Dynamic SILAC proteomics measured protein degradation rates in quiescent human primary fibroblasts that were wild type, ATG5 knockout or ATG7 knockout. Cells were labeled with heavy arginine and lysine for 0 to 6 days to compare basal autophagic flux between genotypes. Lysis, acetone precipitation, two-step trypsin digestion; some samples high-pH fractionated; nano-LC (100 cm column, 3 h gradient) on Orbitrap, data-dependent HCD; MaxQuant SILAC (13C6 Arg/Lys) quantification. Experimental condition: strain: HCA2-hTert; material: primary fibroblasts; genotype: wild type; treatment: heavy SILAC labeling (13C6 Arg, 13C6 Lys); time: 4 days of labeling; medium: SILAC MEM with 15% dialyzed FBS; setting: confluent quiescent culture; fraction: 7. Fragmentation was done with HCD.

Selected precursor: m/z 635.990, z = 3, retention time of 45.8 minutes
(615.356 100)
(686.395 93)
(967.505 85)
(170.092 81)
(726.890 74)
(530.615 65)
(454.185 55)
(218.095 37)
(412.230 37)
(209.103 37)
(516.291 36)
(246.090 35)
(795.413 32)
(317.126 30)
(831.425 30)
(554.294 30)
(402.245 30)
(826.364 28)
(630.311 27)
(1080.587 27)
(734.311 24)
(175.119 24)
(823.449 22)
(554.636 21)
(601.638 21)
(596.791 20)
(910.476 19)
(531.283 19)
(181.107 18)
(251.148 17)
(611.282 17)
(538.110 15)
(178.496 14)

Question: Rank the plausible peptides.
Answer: NMAHLC(cam)VIGSHAVNGVAR, 99%

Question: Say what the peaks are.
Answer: y6 615.356, y7 686.395, y10 967.505, y14^2+ 726.890, y15^3+ 530.615, b4 454.185, a2 218.095, y8^2+ 412.230, int. AH 209.103, y5 516.291, b2 246.090, y15^2+ 795.413, b3 317.126, y16^3+ 554.294, y4 402.245, b7 826.364, p-NH3^3+ 630.311, y11 1080.587, y1 175.119, y8 823.449, y9 910.476, int. AH-CO 181.107, int. HL 251.148